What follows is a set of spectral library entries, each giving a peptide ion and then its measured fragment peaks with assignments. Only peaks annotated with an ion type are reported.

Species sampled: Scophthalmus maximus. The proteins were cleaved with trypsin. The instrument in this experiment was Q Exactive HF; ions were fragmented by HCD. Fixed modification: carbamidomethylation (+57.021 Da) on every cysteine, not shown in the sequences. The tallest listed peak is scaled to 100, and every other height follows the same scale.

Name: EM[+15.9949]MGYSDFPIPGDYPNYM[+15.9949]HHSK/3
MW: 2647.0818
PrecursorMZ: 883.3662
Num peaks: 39
120.081 15 F immonium
136.076 10 Y immonium
183.149 14 internal PI-CO
211.144 7 internal PI
213.087 6 b2-CH4SO
234.144 4 y2
259.075 27 b2-H2O
270.108 14 internal PGD
277.085 22 b2
360.157 4 internal DFP
371.204 5 y3
390.114 14 b3-H2O
408.127 3 b3
433.171 9 internal PGDY
447.131 31 b4-H2O
508.261 4 y4
515.231 8 y8^2
596.763 9 y9^2
610.198 12 b5-H2O
628.209 4 b5
655.300 4 y5
699.317 21 y12-CH4SO^2
722.308 8 y12-H2O^2
731.315 100 y12^2
812.254 5 b7-H2O
830.268 6 b7
836.385 13 y14^2
909.916 12 y15^2
959.328 5 b8-H2O
965.456 8 y8-CH4SO
977.335 15 b8
1010.950 7 y17^2
1011.444 12 y8-H2O
1029.456 25 y8
1186.511 4 y20^2
1192.520 10 y9
1397.629 18 y12-CH4SO
1444.601 4 y12-NH3
1461.624 49 y12
Match confidence: 0.99